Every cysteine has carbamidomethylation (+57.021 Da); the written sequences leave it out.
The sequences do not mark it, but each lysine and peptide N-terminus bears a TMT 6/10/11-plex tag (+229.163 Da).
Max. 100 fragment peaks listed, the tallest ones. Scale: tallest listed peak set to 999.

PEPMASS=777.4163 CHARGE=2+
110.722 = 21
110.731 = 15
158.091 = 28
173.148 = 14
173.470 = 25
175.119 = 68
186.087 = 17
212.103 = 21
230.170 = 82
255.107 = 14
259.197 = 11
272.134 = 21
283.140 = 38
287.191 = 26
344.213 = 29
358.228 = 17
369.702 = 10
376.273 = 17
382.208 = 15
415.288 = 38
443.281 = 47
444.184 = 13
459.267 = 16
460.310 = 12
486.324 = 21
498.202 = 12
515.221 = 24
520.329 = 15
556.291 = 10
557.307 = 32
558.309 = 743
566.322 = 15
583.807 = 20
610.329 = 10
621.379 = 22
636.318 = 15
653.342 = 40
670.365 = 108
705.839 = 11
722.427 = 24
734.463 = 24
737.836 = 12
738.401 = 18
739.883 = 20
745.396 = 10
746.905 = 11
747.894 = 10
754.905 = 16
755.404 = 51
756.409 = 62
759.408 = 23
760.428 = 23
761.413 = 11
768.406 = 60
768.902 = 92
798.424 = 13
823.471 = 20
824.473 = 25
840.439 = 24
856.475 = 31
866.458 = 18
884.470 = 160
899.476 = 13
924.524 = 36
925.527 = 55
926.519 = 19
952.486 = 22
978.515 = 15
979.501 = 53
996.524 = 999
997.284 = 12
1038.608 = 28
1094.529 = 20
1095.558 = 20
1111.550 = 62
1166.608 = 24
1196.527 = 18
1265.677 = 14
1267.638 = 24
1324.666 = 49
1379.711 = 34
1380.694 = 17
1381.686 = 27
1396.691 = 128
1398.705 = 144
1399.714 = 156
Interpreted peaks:
y_1-NH3: 158.091
y_1: 175.119
int. NA: 186.087
int. PN: 212.103
tag ion: 230.170
a_1: 259.197
y_2-NH3: 272.134
int. PNA: 283.140
b_1: 287.191
b_2: 344.213
int. PNAV: 382.208
a_3: 415.288
b_3: 443.281
y_4: 459.267
y_5-NH3: 556.291
b_4: 558.309
y_6-NH3: 653.342
y_6: 670.365
b_6-H2O: 738.401
b_6: 756.409
precursor-H2O++: 768.406
precursor-NH3++: 768.902
y_7: 798.424
a_7: 856.475
b_7-H2O: 866.458
b_7: 884.470
y_8: 899.476
y_9-H2O: 978.515
y_9-NH3: 979.501
y_9: 996.524
y_10-NH3: 1094.529
b_9: 1095.558
y_10: 1111.550
b_10: 1166.608
b_11: 1265.677
y_12: 1267.638
b_12: 1379.711
Putative IDs: {"GGVDPTQPNAVNR": 0.99}
Precursor mass error: +1.3 ppm
Intensity explained: 69%
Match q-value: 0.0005
Protein: Ion transport domain-containing protein (CHLRE_10g422750v5, A0A2K3D9A7)
Residues the ladder does not order: P8-N9

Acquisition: Material from Chlamydomonas reinhardtii was analysed. The sample: material: extracellular vesicles from culture medium. Proteolysis was carried out with trypsin. Instrument: Orbitrap Fusion, HCD.